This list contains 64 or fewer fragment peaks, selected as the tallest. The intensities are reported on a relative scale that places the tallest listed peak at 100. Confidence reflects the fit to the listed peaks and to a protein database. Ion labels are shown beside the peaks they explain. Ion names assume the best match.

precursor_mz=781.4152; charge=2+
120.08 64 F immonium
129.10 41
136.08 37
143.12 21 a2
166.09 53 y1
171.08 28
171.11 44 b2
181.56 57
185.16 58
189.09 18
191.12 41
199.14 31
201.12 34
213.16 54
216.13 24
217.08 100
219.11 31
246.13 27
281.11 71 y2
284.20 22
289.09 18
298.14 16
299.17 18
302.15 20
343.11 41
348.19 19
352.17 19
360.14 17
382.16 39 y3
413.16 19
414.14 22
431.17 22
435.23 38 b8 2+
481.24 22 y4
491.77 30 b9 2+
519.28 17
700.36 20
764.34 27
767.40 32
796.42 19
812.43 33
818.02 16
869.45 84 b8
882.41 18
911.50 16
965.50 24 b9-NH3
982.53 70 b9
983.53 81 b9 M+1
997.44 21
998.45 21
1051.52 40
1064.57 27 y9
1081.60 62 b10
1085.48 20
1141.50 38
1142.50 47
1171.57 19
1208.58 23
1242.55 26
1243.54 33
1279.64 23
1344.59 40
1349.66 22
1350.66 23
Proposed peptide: VAVNNKNEIVVTDF
Reliability: 0.99
Molecular formula: C69H112N18O23 | Calculated mass: 1560.8148 Da | Error: +0.7 ppm | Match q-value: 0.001 | Source protein: Tripartite motif-containing protein 3 (TRIM3, O75382) | Residues: 628-641 | Organism: Homo sapiens | Order taken from the database: V1-A2, V3-N5, K6-E8

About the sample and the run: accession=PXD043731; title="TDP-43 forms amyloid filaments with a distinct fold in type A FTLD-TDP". The sample derives from Homo sapiens. The digest was prepared with chymotrypsin. MS2 spectra: HCD, acquired on Orbitrap Eclipse.